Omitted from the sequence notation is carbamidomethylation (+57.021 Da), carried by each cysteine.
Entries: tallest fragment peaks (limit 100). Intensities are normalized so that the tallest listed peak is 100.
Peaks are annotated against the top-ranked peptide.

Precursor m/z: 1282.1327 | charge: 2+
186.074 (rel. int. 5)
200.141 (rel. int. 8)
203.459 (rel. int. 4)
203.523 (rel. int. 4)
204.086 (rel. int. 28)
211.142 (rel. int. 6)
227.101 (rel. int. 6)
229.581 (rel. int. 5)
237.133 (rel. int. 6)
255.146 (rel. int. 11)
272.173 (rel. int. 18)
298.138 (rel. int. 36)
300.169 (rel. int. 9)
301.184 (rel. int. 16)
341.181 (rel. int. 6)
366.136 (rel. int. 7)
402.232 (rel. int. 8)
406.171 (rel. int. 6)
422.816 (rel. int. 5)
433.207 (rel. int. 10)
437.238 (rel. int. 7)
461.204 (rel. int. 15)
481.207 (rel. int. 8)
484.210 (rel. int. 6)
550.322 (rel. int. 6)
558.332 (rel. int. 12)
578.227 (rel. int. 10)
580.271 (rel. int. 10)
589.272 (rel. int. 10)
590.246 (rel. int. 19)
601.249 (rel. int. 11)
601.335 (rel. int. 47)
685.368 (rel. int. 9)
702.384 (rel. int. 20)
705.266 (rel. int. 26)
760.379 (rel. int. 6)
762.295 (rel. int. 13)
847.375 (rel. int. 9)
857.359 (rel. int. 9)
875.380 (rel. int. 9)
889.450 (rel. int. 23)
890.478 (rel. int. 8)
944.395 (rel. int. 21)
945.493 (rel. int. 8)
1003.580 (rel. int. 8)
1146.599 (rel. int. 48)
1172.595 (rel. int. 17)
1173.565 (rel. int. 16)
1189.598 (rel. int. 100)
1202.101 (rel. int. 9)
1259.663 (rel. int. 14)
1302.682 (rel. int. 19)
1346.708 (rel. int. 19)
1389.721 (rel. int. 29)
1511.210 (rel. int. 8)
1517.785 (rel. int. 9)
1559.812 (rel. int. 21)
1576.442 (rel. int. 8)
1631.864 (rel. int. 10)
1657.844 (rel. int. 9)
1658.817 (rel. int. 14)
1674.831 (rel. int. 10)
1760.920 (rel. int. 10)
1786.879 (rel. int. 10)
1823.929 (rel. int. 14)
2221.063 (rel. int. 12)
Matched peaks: 601.34 (y5), 702.38 (y6), 945.49 (y8), 1189.60 (y10), 1302.68 (y11), 1389.72 (y12), 1559.81 (y14), 1674.83 (y15), 300.17 (b2), 760.38 (b6), 685.37 (y6-17), 1172.60 (y10-17), 1657.84 (y15-17), 1786.88 (y16-17), 272.17 (a2), 298.14 (internal PAE), 589.27 (internal PFGWT), 705.27 (internal PAEYED)
Sequence: WLPAEYEDGLSLPFGWTPGK[+43.0058]TR [unlikely, 35%]
Measured neutral mass: 2562.251 Da

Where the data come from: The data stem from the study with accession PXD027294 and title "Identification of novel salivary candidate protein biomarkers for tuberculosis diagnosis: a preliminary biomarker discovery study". Origin (species): Homo sapiens. Sample conditions: material: saliva. Peptides were generated by digestion with trypsin. Measured on Q Exactive (HCD).